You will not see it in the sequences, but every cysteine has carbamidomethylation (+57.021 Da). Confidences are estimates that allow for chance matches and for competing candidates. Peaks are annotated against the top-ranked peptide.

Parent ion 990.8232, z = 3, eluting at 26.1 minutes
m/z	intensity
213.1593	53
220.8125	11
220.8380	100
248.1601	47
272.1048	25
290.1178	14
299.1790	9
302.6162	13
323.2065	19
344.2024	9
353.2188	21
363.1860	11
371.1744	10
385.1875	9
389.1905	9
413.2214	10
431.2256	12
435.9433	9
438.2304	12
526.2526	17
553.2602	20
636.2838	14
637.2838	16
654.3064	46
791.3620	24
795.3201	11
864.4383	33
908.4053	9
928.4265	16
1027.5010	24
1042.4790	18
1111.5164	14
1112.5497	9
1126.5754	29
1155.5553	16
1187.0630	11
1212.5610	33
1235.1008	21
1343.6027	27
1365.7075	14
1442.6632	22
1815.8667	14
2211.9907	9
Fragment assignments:
248.1601  y2 +TK
363.1860  y3 +D
526.2526  y4 +Y
654.3064  y5 +Q
791.3620  y6 +H
928.4265  y7 +H
1042.4790  y8 +N
1212.5610  y10 +GI
1343.6027  y11 +M
1442.6632  y12 +V
1235.1008  y21(2+)
213.1593  b2 +VI
344.2024  b3 +M
431.2256  b4 +S
1155.5553  b11
1365.7075  b13 +PI
1815.8667  b17
637.2838  y5-NH3
413.2214  b4-H2O
272.1048  int MSA-H2O
290.1178  int MSA
323.2065  int PPK
438.2304  int PPKD
553.2602  int PPKDD
Peptide: VIMSAPPKDDTPIYVMGINHHQYDTK, 0.99
Molecular formula: C132H204N34O40S2 | Precursor error: +2.1 ppm | Bonds covered: 17 of 25 | Protein: Glyceraldehyde-3-phosphate dehydrogenase (PF3D7_1462800, Q8IKK7) | Residues: 119-144 | Observed mass: 2969.448 Da

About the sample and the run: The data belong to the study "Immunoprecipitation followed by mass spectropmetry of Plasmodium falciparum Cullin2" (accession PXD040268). The specimen is from Plasmodium falciparum 3D7. Saponin-isolated parasites lysed in NP-40 buffer, anti-HA immunoprecipitation with protein A/G beads, SDS elution, in-gel stacking, trypsin digestion; LC-MS/MS on Q Exactive HF with HCD fragmentation. Experimental condition: material: asexual blood-stage parasites (saponin-isolated); extract: anti-HA immunoprecipitate. The digesting enzyme was trypsin. These are HCD spectra acquired on Q Exactive HF.